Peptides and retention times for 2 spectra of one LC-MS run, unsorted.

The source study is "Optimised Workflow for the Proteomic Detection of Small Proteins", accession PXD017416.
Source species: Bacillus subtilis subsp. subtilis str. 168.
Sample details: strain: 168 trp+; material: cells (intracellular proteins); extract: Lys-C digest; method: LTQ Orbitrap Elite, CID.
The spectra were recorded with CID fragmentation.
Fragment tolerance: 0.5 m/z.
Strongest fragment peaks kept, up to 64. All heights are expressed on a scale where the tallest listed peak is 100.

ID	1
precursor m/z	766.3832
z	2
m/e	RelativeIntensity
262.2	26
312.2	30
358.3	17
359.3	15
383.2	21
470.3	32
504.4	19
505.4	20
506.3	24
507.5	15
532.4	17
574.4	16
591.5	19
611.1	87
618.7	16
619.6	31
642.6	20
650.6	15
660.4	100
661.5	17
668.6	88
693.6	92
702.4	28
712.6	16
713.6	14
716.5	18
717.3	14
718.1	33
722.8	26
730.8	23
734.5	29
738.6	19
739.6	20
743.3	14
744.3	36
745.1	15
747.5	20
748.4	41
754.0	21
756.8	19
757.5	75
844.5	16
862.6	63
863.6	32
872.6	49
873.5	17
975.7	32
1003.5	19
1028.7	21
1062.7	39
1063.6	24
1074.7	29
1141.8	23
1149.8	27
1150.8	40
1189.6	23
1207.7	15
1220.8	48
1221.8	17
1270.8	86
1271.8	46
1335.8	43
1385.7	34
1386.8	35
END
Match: PVDASSLSDRIEDK, near certain, 99%
Fragment ions:
| m/z | ion |
|---|---|
| 262.2 | y2 |
| 312.2 | b3 |
| 383.2 | b4 |
| 470.3 | b5 |
| 504.4 | y4 |
| 611.1 | y11++ |
| 660.4 | y5 |
| 661.5 | y5 isotope |
| 668.6 | y12++ |
| 693.6 | b13++ |
| 718.1 | y13++ |
| 739.6 | b8-H2O |
| 844.5 | y7-H2O or a9 |
| 862.6 | y7 |
| 863.6 | y7 isotope |
| 872.6 | b9 |
| 873.5 | b9 isotope |
| 975.7 | y8 |
| 1028.7 | b10 |
| 1062.7 | y9 |
| 1063.6 | y9 isotope |
| 1141.8 | b11 |
| 1149.8 | y10 |
| 1220.8 | y11 |
| 1221.8 | y11 isotope |
| 1270.8 | b12 |
| 1271.8 | b12 isotope |
| 1335.8 | y12 |
| 1385.7 | b13 |
| 1386.8 | b13 isotope |
Recorded at 27.2 min

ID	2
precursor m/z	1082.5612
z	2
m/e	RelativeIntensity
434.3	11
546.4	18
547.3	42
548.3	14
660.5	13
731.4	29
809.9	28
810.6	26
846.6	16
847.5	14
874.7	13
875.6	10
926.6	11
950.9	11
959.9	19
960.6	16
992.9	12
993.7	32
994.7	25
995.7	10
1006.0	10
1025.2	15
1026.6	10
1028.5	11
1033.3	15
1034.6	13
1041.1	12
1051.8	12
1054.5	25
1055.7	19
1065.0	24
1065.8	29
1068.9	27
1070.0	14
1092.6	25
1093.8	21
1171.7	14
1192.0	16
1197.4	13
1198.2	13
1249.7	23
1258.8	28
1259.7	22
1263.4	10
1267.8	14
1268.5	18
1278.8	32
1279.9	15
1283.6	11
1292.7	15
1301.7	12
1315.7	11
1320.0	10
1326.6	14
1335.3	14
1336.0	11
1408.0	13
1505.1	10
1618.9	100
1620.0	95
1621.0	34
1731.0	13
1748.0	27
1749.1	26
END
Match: VFGIEPNESVVFDAILMQR, near certain, 99%
Fragment ions:
| m/z | ion |
|---|---|
| 434.3 | y3 |
| 546.4 | b5 |
| 547.3 | y4 |
| 548.3 | y4 isotope |
| 660.5 | y5 |
| 731.4 | y6 |
| 846.6 | y7 |
| 874.7 | y15++ |
| 993.7 | y8 |
| 994.7 | y8 isotope |
| 1033.3 | y18++ |
| 1054.5 | b10-H2O |
| 1055.7 | b10-H2O isotope |
| 1092.6 | y9 |
| 1093.8 | y9 isotope |
| 1171.7 | b11 |
| 1278.8 | y11 |
| 1279.9 | y11 isotope |
| 1301.7 | b12-NH3 |
| 1618.9 | y14 |
| 1620.0 | y14 isotope |
| 1731.0 | b16 |
| 1748.0 | y15 |
| 1749.1 | y15 isotope |
Recorded at 63.8 min